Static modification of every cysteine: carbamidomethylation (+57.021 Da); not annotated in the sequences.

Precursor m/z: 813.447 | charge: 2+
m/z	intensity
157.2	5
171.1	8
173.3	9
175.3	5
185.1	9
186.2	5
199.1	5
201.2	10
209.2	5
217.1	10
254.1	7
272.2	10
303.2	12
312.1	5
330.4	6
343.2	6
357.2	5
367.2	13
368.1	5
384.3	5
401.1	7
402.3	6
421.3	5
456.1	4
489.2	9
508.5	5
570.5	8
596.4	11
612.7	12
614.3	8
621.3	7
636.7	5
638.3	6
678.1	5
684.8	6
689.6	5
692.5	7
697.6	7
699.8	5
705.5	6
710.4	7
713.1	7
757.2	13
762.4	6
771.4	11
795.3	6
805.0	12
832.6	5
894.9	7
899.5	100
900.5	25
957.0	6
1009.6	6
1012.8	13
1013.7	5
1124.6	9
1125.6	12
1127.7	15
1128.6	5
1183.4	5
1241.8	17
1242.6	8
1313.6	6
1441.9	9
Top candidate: IASINDLPIAEADRK
Assignment confidence: almost certain
PTMs: none | Chemical formula: C70H120N20O24 | Monoisotopic mass: 1624.8784 Da | Share of listed intensity explained: 55% | Bonds covered: 10 of 14 | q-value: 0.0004
Annotation: y2 = 303.2; y4 = 489.2; y6 = 689.6; y8 = 899.5; y9 = 1012.8; y10 = 1127.7; y11 = 1241.8; y11++ = 621.3; y12++ = 678.1; y13 = 1441.9; y14++ = 757.2; b2 = 185.1; b3 = 272.2; b6 = 614.3; b3-H2O = 254.1; b4-H2O = 367.2; b6-H2O = 596.4; b7-NH3 = 710.4; a2 = 157.2; a4 = 357.2; y8 13C = 900.5; y9 13C = 1013.7; y10 13C = 1128.6; y11 13C = 1242.6

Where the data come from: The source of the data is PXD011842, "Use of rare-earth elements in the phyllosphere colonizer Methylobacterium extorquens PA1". The sample was obtained from Methylorubrum extorquens PA1. Recorded for this sample: strain: PA1; material: bacterial cells. Protein cleavage by trypsin. Recorded with HCD fragmentation (instrument: Orbitrap Fusion). The fragment scans are low resolution (about ±0.5 m/z).